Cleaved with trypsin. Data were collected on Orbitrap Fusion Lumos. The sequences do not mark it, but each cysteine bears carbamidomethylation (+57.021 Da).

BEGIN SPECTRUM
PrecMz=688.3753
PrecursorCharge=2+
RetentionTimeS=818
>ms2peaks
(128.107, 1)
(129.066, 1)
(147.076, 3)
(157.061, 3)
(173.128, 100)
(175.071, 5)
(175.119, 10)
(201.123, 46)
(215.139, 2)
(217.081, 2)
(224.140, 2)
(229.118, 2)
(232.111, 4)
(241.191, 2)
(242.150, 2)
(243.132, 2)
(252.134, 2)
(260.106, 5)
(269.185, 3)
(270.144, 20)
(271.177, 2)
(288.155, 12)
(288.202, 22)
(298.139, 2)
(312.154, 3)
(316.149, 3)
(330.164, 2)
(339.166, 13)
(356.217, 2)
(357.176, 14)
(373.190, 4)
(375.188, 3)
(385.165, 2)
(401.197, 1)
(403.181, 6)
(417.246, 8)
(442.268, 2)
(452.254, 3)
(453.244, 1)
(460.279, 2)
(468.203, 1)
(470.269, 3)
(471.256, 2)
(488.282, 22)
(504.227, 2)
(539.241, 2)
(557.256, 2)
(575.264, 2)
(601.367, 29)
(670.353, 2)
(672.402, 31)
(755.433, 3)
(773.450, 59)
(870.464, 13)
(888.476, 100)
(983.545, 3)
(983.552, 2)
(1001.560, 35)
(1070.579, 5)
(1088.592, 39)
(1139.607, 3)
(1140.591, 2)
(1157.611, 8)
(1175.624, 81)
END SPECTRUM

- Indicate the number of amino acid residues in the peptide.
  Number of residues: 13.

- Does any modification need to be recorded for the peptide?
  No modifications to list.

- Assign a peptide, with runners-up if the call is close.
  {"SLSSLDTALAELR": "99%"}

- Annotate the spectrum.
  m/z 147.076: int. SS-CO
m/z 157.061: int. SS-H2O
m/z 173.128: a2
m/z 175.071: int. SS
m/z 175.119: y1
m/z 201.123: b2
m/z 215.139: int. EL-CO
m/z 217.081: int. DT
m/z 229.118: int. LD
m/z 243.132: int. EL
m/z 270.144: b3-H2O
m/z 271.177: y2-NH3
m/z 288.155: b3
m/z 288.202: y2
m/z 298.139: int. SLD-H2O
m/z 312.154: int. LDT-H2O
m/z 316.149: int. SLD
m/z 330.164: int. LDT
m/z 357.176: b4-H2O
m/z 375.188: b4
m/z 403.181: int. SSLD
m/z 417.246: y3
m/z 470.269: y4-H2O
m/z 471.256: y4-NH3
m/z 488.282: y4
m/z 601.367: y5
m/z 672.402: y6
m/z 755.433: y7-H2O
m/z 773.450: y7
m/z 983.552: y9-H2O
m/z 1001.560: y9
m/z 1070.579: y10-H2O
m/z 1088.592: y10
m/z 1157.611: y11-H2O
m/z 1175.624: y11

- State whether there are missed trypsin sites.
  It has none.